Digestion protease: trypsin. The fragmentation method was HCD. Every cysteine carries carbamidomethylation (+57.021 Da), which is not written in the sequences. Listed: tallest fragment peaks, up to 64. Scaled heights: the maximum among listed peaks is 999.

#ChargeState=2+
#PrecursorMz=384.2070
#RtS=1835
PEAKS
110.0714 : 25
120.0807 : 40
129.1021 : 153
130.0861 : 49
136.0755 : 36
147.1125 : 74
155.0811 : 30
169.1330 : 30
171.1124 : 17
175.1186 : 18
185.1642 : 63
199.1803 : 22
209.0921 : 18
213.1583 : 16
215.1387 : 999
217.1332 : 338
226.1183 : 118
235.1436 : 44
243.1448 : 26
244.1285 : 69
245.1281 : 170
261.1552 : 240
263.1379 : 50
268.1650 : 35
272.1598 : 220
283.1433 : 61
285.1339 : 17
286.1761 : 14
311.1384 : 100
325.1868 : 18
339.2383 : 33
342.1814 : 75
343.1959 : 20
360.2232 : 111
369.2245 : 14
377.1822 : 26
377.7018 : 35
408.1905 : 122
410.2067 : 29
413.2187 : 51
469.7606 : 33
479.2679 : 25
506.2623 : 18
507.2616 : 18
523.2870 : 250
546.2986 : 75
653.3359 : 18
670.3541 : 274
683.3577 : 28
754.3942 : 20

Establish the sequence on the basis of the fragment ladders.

The precursor m/z of 384.2070 at charge 2+ translates to a neutral mass of 766.399 Da.

In the y series, reading runs from the C-terminus and begins at water plus a proton (19.018):
y1 147.1125: +128.0947 = K
y2 261.1552: +114.0427 = N
y3 360.2232: +99.0680 = V
y4 523.2870: +163.0638 = Y
y5 670.3541: +147.0671 = F
Intact peptide (MH+) less the final y ion: 97.05 = P

With a proton (1.007) as the starting point, the b ladder from the N-terminus reads:
b2 245.1281: +244.1208 = maybe F + P, or L/I + M; order not shown
b3 408.1905: +163.0624 = Y
b4 507.2616: +99.0711 = V
Remainder from the last b ion to MH+ minus water: 242.13 = maybe E + L/I, or K + N; order not shown

The sequence assigned to this spectrum is PFYVNK, and its computed mass is 766.401 Da.

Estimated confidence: 0.99
Ions assigned: y1 (147.1125) | y2 (261.1552) | y3 (360.2232) | y4 (523.2870) | y5 (670.3541) | b2 (245.1281) | b3 (408.1905) | b4 (507.2616) | y1-H2O (129.1021) | y1-NH3 (130.0861) | y2-H2O (243.1448) | y2-NH3 (244.1285) | y3-NH3 (343.1959) | y4-NH3 (506.2623) | a2 (217.1332) | a4 (479.2679) | internal YV-CO (235.1436) | internal YV (263.1379) | internal FY-CO (283.1433) | internal FY (311.1384) | internal YVN (377.1822) | internal FYV (410.2067) | imm. F (120.0807) | imm. Y (136.0755)